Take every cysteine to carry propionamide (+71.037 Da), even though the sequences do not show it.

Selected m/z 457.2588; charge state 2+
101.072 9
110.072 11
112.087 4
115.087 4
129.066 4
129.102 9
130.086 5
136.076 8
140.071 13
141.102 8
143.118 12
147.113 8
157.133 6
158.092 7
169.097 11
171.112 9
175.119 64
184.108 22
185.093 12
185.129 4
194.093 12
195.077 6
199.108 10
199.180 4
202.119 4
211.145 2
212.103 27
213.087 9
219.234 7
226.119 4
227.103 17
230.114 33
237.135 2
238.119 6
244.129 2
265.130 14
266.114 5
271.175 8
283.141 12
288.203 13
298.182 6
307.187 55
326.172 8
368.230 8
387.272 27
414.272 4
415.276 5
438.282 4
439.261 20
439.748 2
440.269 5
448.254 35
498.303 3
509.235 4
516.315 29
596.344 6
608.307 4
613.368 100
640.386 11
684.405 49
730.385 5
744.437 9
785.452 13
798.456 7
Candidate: QTAPEVLR (prob. 99%)
Modified residues: none | Formula: C39H68N12O13 | Monoisotopic mass: 912.5029 Da | Precursor error: +0.2 ppm | Matched intensity: 68% | Backbone bonds with an ion: 7 of 7 | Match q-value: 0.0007 | Neutral mass: 912.503 Da | Termini: one end was not made by the enzyme | Stretches of unproven order: none
Peak annotations: a1 = 101.07, immonium R-NH3 = 112.09, int AP-CO = 141.10, y1-NH3 = 158.09, int AP = 169.10, y1 = 175.12, int PE-CO = 199.11, a2 = 202.12, b2-H2O = 212.10, b2-NH3 = 213.09, int PE = 227.10, b2 = 230.11, y2-NH3 = 271.18, b3-H2O = 283.14, y2 = 288.20, y5-H2O++ = 298.18, y5++ = 307.19, int PEV = 326.17, y3 = 387.27, precursor-H2O++ = 448.25, y4-H2O = 498.30, b5-H2O = 509.24, y4 = 516.32, y5-NH3 = 596.34, b6-H2O = 608.31, y5 = 613.37, y6 = 684.41, y7 = 785.45

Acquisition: Proteins were subjected to digestion with trypsin. The spectra were recorded on Q Exactive.